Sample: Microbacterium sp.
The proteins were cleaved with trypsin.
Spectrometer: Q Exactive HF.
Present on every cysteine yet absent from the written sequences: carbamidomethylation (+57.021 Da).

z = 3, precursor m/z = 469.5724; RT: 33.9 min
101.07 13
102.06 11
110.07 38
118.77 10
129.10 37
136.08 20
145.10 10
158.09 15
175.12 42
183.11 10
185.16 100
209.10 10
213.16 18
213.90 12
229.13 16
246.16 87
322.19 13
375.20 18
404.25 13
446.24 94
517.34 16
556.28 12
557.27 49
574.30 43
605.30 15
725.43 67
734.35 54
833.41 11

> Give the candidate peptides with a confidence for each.
#1 GPEHLAEVQAEAR	near certain, 99%

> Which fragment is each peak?
101.07 -> imm(Q) | 102.06 -> imm(E) | 110.07 -> imm(H) | 158.09 -> y1-NH3 | 175.12 -> y1 | 229.13 -> y2-NH3 | 246.16 -> y2 | 322.19 -> internal HLA | 375.20 -> y3 | 446.24 -> y4 | 556.28 -> y5-H2O | 557.27 -> y5-NH3 | 574.30 -> y5 | 605.30 -> b6 | 734.35 -> b7 | 833.41 -> b8

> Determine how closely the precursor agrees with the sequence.
The theoretical value, m/z 469.5723, yields a relative error of +0.3 ppm.

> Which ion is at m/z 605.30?
Peak m/z 605.30 -> b6: the first 6 residues (GPEHLA), charge 1+.

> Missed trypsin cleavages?
Zero missed sites.

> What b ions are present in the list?
b6, b7 and b8.